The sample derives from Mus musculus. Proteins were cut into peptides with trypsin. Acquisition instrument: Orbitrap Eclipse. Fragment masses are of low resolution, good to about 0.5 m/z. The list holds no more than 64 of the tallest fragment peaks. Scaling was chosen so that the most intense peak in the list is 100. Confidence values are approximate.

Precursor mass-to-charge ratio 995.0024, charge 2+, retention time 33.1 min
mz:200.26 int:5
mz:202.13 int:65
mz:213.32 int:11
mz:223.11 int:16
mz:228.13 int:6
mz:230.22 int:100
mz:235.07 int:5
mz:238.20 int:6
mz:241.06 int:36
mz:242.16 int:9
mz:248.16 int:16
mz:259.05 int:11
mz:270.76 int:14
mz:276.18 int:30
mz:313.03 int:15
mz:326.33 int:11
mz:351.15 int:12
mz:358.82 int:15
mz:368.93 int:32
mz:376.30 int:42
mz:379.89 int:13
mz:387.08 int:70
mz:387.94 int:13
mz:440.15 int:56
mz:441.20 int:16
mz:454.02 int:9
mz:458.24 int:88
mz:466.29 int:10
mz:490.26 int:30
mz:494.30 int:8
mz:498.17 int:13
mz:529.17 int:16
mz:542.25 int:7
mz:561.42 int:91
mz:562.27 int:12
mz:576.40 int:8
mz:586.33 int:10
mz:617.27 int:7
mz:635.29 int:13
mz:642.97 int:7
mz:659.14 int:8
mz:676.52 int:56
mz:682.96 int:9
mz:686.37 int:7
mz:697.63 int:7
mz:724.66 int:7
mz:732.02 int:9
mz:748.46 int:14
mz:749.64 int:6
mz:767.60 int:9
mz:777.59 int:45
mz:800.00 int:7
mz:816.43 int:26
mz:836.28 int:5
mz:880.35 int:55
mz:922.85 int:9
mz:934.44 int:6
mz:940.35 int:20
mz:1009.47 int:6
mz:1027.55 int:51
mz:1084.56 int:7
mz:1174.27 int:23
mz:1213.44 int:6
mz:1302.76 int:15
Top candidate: [+229.1629]-NSQQEHRNM[+15.9949]ENK[+229.1629], probability 90%
Modified residues: a TMT 6/10/11-plex tag on the N-terminus, oxidation on M9 and a TMT 6/10/11-plex tag on K12
Calculated monoisotopic mass: 1987.9900 Da
Matched intensity: 15%
Bond coverage: 5 of 11
Taxon: Mus musculus
Neutral mass: 1987.990 Da
Interpreted peaks:
mz:200.26 int:5 = ?
mz:202.13 int:65 = ?
mz:213.32 int:11 = ?
mz:223.11 int:16 = ?
mz:228.13 int:6 = ?
mz:230.22 int:100 = ?
mz:235.07 int:5 = ?
mz:238.20 int:6 = ?
mz:241.06 int:36 = ?
mz:242.16 int:9 = ?
mz:248.16 int:16 = ?
mz:259.05 int:11 = ?
mz:270.76 int:14 = ?
mz:276.18 int:30 = ?
mz:313.03 int:15 = ?
mz:326.33 int:11 = ?
mz:351.15 int:12 = ?
mz:358.82 int:15 = ?
mz:368.93 int:32 = ?
mz:376.30 int:42 = y1
mz:379.89 int:13 = ?
mz:387.08 int:70 = ?
mz:387.94 int:13 = ?
mz:440.15 int:56 = ?
mz:441.20 int:16 = ?
mz:454.02 int:9 = ?
mz:458.24 int:88 = ?
mz:466.29 int:10 = ?
mz:490.26 int:30 = y2
mz:494.30 int:8 = ?
mz:498.17 int:13 = ?
mz:529.17 int:16 = ?
mz:542.25 int:7 = b3-NH3
mz:561.42 int:91 = ?
mz:562.27 int:12 = ?
mz:576.40 int:8 = ?
mz:586.33 int:10 = ?
mz:617.27 int:7 = ?
mz:635.29 int:13 = ?
mz:642.97 int:7 = y8-H2O++
mz:659.14 int:8 = ?
mz:676.52 int:56 = ?
mz:682.96 int:9 = ?
mz:686.37 int:7 = ?
mz:697.63 int:7 = ?
mz:724.66 int:7 = ?
mz:732.02 int:9 = ?
mz:748.46 int:14 = y4-H2O
mz:749.64 int:6 = y4-H2O 13C
mz:767.60 int:9 = ?
mz:777.59 int:45 = ?
mz:800.00 int:7 = ?
mz:816.43 int:26 = b5
mz:836.28 int:5 = ?
mz:880.35 int:55 = y5
mz:922.85 int:9 = ?
mz:934.44 int:6 = ?
mz:940.35 int:20 = ?
mz:1009.47 int:6 = ?
mz:1027.55 int:51 = ?
mz:1084.56 int:7 = ?
mz:1174.27 int:23 = ?
mz:1213.44 int:6 = ?
mz:1302.76 int:15 = y8